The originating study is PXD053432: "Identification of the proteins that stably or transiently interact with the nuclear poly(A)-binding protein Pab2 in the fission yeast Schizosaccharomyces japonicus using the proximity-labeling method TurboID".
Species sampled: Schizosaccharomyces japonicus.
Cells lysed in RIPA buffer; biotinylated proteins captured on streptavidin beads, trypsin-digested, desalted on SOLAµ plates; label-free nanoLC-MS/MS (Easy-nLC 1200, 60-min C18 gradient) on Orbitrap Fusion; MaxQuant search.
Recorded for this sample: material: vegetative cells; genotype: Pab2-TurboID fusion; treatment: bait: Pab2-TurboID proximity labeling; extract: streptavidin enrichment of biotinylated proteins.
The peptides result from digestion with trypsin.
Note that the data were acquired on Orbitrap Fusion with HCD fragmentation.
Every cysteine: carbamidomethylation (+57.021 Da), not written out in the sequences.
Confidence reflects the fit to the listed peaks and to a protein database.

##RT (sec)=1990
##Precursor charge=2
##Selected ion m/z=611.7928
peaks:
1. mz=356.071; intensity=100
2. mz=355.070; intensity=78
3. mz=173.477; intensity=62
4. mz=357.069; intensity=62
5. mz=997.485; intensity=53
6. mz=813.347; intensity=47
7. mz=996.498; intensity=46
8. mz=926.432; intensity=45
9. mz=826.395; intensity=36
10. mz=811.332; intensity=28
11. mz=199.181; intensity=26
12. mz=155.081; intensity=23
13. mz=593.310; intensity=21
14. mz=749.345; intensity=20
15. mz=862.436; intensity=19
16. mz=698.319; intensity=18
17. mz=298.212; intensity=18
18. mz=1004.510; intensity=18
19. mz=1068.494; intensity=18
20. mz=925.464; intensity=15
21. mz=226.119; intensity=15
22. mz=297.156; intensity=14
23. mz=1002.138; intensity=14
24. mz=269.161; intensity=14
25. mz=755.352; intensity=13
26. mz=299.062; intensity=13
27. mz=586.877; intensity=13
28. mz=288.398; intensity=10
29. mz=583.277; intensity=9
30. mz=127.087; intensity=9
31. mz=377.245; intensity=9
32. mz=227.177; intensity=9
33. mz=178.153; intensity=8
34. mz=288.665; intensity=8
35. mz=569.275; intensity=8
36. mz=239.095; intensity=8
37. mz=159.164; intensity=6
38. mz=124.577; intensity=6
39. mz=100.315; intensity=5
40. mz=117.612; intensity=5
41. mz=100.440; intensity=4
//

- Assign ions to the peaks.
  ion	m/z
a2	127.087
b2	155.081
b3	226.119
a4	269.161
b4	297.156
y4	569.275
y10++	583.277
y5	698.319
y6-CH4SO	749.345
y6	813.347
y7-CH4SO	862.436
y7	926.432
y9-CH4SO	1004.510
y9	1068.494

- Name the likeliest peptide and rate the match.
  * GPAALDEFM(+15.99)QK - firm, 99%